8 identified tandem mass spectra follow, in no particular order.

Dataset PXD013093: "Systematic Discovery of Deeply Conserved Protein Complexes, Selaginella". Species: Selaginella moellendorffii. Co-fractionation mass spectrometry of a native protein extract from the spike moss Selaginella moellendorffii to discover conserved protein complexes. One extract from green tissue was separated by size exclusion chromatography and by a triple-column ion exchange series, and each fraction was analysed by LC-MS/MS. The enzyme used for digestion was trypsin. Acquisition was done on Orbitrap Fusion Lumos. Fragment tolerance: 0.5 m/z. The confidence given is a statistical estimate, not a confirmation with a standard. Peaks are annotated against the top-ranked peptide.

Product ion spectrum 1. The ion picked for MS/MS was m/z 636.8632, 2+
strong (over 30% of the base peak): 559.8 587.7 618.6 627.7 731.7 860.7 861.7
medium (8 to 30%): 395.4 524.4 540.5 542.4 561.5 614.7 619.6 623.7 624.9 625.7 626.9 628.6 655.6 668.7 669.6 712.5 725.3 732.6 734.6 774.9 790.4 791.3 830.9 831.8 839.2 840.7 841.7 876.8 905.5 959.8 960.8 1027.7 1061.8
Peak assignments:
561.5,y_5
618.6,y_6
731.7,y_7
860.7,y_8
959.8,y_9
542.4,b_5
655.6,b_6
712.5,b_7
1027.7,b_10
395.4,b_4-H2O
524.4,b_5-H2O
627.7,precursor-H2O^2+
619.6,y_6 iso1
732.6,y_7 iso1
861.7,y_8 iso1
960.8,y_9 iso1
ID: EALVELGPAFVK
Est. probability: 0.99
Other candidates: none close
Modified residues: none; Theoretical neutral mass: 1271.7125 Da; Order not fixed by the main ion series: E1-L3, P8-F10, V11-K12

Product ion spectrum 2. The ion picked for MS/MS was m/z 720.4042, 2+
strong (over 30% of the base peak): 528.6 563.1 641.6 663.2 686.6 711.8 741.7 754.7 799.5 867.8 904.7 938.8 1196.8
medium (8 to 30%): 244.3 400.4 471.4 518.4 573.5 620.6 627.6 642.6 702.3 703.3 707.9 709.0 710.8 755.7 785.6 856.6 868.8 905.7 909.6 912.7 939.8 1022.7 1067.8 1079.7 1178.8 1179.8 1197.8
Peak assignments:
400.4,y_3
471.4,y_4
528.6,y_5
641.6,y_6
754.7,y_7
867.8,y_8
938.8,y_9
563.1,y_10^2+
627.6,y_11^2+
663.2,y_12^2+
573.5,b_5
686.6,b_6
799.5,b_7
912.7,b_8
1022.7,b_10-H2O
711.8,precursor-H2O^2+
642.6,y_6 iso1
755.7,y_7 iso1
868.8,y_8 iso1
939.8,y_9 iso1
ID: DAEWALLIGAKPR
Est. probability: 0.99
Other candidates: none close
Modified residues: none; Theoretical neutral mass: 1438.7932 Da; Order not fixed by the main ion series: K11-R13

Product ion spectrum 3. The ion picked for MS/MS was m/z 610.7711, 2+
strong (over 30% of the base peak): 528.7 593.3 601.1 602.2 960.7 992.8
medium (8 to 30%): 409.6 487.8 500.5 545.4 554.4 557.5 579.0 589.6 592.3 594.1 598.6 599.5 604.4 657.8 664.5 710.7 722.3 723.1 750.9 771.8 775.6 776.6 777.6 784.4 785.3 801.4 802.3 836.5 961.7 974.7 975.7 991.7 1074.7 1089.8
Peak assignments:
664.5,y_5
974.7,y_7
1089.8,y_8
545.4,y_8^2+
557.5,b_4
1074.7,b_8
975.7,y_7 iso1
ID: MDYM[Oxidation]EFIQK
Est. probability: 0.95
Other candidates: none close
Modified residues: oxidation on M4; Theoretical neutral mass: 1219.5253 Da; Order not fixed by the main ion series: Y3-M4, E5-Q8

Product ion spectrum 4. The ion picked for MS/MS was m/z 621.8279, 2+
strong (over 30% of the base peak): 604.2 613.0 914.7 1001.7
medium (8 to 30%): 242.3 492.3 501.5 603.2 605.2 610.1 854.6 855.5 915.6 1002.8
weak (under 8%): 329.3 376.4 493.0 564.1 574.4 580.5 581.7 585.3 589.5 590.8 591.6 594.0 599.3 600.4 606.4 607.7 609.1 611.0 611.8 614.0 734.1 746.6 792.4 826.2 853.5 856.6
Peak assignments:
746.6,y_7
914.7,y_9
1001.7,y_10
501.5,y_10^2+
242.3,b_2
329.3,b_3
854.6,b_9
613.0,precursor-H2O^2+
915.6,y_9 iso1
1002.8,y_10 iso1
ID: LQSPANATAVDR
Est. probability: 0.90
Other candidates: none close
Modified residues: none; Theoretical neutral mass: 1241.6364 Da; Order not fixed by the main ion series: L1-Q2, P4-A5, N6-A9, V10-R12

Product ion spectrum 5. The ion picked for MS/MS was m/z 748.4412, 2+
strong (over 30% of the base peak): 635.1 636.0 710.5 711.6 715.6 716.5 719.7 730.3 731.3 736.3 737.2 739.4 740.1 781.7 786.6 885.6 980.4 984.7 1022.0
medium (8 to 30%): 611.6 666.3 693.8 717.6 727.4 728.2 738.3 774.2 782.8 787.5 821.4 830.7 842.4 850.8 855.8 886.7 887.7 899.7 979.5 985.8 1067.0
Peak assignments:
715.6,y_7
786.6,y_8
885.6,y_9
984.7,y_10
611.6,b_6
710.5,b_7
781.7,b_8
1067.0,b_11
739.4,precursor-H2O^2+
716.5,y_7 iso1
782.8,b_8 iso1
787.5,y_8 iso1
985.8,y_10 iso1
ID: LVSLVVVAGDIDPAK
Est. probability: 0.90
Other candidates: none close
Modified residues: none; Theoretical neutral mass: 1494.8657 Da; Protein match: Sucrose synthase (SUS, D8S781); Taxon: Selaginella moellendorffii; Order not fixed by the main ion series: L1-V5, G9-I11, D12-K15

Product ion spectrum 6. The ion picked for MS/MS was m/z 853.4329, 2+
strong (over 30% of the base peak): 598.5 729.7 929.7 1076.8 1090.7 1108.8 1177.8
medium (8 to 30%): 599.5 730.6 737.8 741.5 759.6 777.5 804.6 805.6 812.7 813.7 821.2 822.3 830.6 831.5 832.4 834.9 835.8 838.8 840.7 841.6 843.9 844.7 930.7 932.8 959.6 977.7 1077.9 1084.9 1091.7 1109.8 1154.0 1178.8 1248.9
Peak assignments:
598.5,y_5
729.7,y_6
929.7,y_8
1076.8,y_9
1177.8,y_10
1248.9,y_11
777.5,b_7
977.7,b_9
1108.8,b_10
840.7,y_7-H2O
841.6,y_7-NH3
759.6,b_7-H2O
830.6,b_8-H2O
959.6,b_9-H2O
1090.7,b_10-H2O
599.5,y_5 iso1
730.6,y_6 iso1
831.5,b_8-H2O iso1
930.7,y_8 iso1
1077.9,y_9 iso1
1109.8,b_10 iso1
1178.8,y_10 iso1
ID: TIDQATFAEMPNVIR
Est. probability: 0.90
Other candidates: none close
Modified residues: none; Theoretical neutral mass: 1704.8505 Da; Order not fixed by the main ion series: T1-Q4, A8-E9, P11-R15

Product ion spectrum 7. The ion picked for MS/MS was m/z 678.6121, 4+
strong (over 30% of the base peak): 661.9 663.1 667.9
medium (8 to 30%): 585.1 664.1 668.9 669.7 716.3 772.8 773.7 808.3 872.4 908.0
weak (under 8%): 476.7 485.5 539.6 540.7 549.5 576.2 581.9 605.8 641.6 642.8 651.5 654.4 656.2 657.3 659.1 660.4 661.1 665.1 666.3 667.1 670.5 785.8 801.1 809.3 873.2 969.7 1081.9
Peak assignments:
716.3,y_12^2+
772.8,y_13^2+
808.3,y_14^2+
872.4,y_15^2+
908.0,y_16^2+
656.2,b_5
969.7,b_8
585.1,b_10^2+
641.6,b_11^2+
667.9,b_12-H2O^2+
ID: ERIEQELAQALANLEEQKQETLK
Est. probability: 0.90
Other candidates: none close
Modified residues: none; Theoretical neutral mass: 2710.4137 Da; Order not fixed by the main ion series: E1-Q5, E6-L7, A12-K23

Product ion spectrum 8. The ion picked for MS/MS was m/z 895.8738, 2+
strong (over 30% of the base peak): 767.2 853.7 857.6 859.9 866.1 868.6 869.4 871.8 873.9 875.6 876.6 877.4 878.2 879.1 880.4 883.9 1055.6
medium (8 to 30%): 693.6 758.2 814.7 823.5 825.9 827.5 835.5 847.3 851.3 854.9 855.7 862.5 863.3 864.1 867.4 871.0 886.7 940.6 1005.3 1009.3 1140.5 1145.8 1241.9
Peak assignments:
940.6,y_9
1055.6,y_10
693.6,y_14^2+
767.2,y_15^2+
851.3,b_8
835.5,y_8-H2O
886.7,precursor-H2O^2+
ID: EEFGSGEDSGDTAQSFK
Est. probability: 0.90
Other candidates: none close
Modified residues: none; Theoretical neutral mass: 1789.7279 Da; Protein match: Uncharacterized protein (SELMODRAFT_448117, D8T4W9); Taxon: Selaginella moellendorffii; Order not fixed by the main ion series: G4-E7, S9-K17